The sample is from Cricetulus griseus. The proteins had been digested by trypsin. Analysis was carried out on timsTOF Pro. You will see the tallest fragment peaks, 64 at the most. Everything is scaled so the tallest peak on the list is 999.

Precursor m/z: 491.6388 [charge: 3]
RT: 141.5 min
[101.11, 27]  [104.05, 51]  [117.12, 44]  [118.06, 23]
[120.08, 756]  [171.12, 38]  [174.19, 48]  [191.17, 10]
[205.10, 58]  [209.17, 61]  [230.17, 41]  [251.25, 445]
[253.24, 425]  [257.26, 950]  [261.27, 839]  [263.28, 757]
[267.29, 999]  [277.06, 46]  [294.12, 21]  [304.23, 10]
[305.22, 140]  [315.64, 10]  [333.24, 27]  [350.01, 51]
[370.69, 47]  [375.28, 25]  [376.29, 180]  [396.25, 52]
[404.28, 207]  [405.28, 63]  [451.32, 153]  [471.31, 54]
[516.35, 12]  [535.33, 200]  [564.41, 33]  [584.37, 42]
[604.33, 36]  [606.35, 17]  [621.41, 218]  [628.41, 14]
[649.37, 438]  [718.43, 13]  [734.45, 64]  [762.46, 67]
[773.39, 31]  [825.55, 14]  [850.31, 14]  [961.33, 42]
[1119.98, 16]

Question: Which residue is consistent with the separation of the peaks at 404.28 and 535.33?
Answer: The residue matching the gap of 131.05 is methionine (M), residue mass 131.04.

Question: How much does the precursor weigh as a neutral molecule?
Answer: 1471.895 Da; that is (m/z − 1.00728) times 3.

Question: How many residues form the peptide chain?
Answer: It contains 7 residues.

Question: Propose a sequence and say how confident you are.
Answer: [TMTpro]-VMNIFLK[TMTpro], probability 90%

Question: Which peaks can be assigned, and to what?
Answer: {"104.05": "imm M", "120.08": "imm F", "305.22": "cleaved tag", "376.29": "a1+", "404.28": "b1+", "451.32": "y1+", "535.33": "b2+", "564.41": "y2+", "649.37": "b3+"}

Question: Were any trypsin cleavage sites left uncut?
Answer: None.

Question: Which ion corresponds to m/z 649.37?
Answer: Peak at m/z 649.37, assigned b3+: the first 3 residues (VMN), charge 1+.